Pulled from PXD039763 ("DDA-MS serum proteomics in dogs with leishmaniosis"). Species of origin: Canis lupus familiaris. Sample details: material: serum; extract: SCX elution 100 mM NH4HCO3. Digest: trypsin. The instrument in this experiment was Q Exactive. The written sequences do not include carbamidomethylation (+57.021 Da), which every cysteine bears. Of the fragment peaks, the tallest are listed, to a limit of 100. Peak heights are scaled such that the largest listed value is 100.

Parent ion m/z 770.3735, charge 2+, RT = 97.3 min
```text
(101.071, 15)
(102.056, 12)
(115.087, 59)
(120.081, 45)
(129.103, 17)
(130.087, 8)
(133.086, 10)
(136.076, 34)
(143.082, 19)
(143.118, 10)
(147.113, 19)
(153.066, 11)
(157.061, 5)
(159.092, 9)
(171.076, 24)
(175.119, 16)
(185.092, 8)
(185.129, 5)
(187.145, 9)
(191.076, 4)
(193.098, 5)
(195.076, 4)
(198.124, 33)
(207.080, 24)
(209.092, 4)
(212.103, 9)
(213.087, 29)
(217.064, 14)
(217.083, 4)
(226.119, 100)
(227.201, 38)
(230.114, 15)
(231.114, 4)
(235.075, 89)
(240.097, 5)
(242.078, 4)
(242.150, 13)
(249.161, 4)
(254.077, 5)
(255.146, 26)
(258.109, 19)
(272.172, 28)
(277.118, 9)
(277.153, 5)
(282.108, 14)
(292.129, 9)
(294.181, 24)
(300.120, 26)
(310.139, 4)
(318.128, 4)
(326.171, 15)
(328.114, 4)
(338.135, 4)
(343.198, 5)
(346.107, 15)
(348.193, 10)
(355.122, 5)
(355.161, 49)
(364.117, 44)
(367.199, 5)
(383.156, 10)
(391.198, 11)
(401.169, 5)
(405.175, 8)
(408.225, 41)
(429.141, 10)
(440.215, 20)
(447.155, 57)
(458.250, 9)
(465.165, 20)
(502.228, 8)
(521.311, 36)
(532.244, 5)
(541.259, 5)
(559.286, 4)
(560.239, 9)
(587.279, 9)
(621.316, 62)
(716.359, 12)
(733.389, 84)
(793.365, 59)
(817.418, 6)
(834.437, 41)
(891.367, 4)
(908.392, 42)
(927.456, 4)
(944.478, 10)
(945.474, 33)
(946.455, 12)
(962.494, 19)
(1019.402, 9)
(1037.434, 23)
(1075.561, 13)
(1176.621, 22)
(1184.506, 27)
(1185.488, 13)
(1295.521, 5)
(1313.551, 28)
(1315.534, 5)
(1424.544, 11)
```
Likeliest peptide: M[Oxidation]SETIQTPDLNFK (confidence 99%)
Theoretical neutral mass: 1538.7287 Da | Precursor mass error: +2.5 ppm | Backbone bonds with an ion: 10 of 12 | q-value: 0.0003 | Protein: Apolipoprotein B (APOB, A0A8I3S4D1) | Residues: 1307-1319 | Protein's organism: Canis lupus | Neutral mass: 1538.732 Da | Residues the ladder does not order: M1-S2, P8-D9
Peak assignments: imm Q at 101.071 | imm E at 102.056 | imm F at 120.081 | y1-18 at 129.103 | y1-17 at 130.087 | y1 at 147.113 | b2-64 at 171.076 | a2 at 207.080 | b2-18 at 217.064 | b2 at 235.075 | y2-17 at 277.153 | y2 at 294.181 | b3-64 at 300.120 | internal SET at 318.128 | internal PDL at 326.171 | internal TIQ at 343.198 | b3-18 at 346.107 | b3 at 364.117 | y6^2 at 367.199 | y3-17 at 391.198 | b4-64 at 401.169 | y3 at 408.225 | internal PDLN at 440.215 | b4-18 at 447.155 | b4 at 465.165 | y4 at 521.311 | b5-18 at 560.239 | internal PDLNF at 587.279 | y6-17 at 716.359 | y6 at 733.389 | y7-17 at 817.418 | y7 at 834.437 | y8-18 at 944.478 | y8-17 at 945.474 | y8 at 962.494 | y10 at 1176.621